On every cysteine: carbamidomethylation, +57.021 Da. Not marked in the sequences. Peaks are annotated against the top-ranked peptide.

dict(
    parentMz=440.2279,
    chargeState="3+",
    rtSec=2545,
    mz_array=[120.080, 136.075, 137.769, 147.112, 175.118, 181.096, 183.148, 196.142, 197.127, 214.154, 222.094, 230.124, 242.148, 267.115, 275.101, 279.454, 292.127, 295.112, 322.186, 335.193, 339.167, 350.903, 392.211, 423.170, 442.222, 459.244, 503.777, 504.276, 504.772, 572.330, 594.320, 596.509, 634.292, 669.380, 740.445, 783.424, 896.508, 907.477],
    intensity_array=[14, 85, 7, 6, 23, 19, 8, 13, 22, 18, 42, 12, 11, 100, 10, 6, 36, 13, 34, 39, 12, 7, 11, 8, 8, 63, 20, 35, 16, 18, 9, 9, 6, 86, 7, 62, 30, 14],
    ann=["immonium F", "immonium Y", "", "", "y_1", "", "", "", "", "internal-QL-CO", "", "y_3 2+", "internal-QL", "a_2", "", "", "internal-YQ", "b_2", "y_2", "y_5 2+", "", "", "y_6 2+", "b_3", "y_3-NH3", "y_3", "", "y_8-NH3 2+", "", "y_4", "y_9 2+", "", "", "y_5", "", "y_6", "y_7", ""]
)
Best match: MYQLNPLHFR
Estimated probability: 0.99
Modifications: none | Formula: C61H91N17O14S | Intensity explained: 76% | Source protein: Ectopic P granules protein 6 (epg-6, Q86MP3) | Precursor neutral mass: 1317.662 Da | Order not shown by the fragments: none

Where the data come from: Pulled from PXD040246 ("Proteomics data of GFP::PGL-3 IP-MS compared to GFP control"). Species sampled: Caenorhabditis elegans. Sample conditions: material: embryos; treatment: heat stress (26 °C); extract: GFP-Trap immunoprecipitation. Cleaved with trypsin. The instrument in this experiment was Orbitrap Exploris 480; ions were fragmented by HCD.